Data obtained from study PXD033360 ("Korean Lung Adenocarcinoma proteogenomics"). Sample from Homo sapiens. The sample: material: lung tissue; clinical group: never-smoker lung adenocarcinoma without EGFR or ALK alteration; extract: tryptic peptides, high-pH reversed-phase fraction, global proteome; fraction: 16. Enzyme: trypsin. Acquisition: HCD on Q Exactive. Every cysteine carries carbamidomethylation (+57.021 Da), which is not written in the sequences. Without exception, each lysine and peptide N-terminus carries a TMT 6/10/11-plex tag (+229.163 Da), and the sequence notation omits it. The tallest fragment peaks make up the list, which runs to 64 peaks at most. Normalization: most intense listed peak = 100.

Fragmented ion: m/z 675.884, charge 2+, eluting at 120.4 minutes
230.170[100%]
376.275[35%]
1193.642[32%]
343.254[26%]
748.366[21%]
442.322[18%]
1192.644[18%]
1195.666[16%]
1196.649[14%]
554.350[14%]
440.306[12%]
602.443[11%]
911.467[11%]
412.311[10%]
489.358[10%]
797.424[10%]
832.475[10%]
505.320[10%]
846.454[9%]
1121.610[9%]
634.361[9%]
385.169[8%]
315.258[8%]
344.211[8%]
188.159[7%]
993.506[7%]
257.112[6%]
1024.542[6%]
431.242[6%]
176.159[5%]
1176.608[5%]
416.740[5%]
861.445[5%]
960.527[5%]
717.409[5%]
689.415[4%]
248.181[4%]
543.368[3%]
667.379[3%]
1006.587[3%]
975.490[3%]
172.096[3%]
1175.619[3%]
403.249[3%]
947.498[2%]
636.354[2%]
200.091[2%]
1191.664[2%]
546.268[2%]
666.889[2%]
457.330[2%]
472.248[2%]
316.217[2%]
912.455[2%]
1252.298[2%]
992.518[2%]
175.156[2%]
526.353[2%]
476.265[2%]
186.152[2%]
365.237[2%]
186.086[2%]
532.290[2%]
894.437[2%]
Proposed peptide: PLNYEEK (65%); alternatively LPNYEEK (20%)
The fragments do not clearly separate these candidates.
Neutral mass: 1349.753 Da
Assigned peaks under the best match: 230.170 [tag ion], 376.275 [y1], 412.311 [a2], 440.306 [b2], 505.320 [y2], 526.353 [a3], 554.350 [b3], 634.361 [y3], 667.379 [p-NH3++], 689.415 [a4], 717.409 [b4], 797.424 [y4], 846.454 [b5], 894.437 [y5-NH3], 911.467 [y5], 947.498 [a6], 975.490 [b6], 1024.542 [y6]
Probably mixed in: NSTTDILK, charge 2, m/z 675.40; its peaks: 431.242 [b2], 489.358 [y2], 532.290 [b3], 602.443 [y3], 748.366 [b5], 861.445 [b6]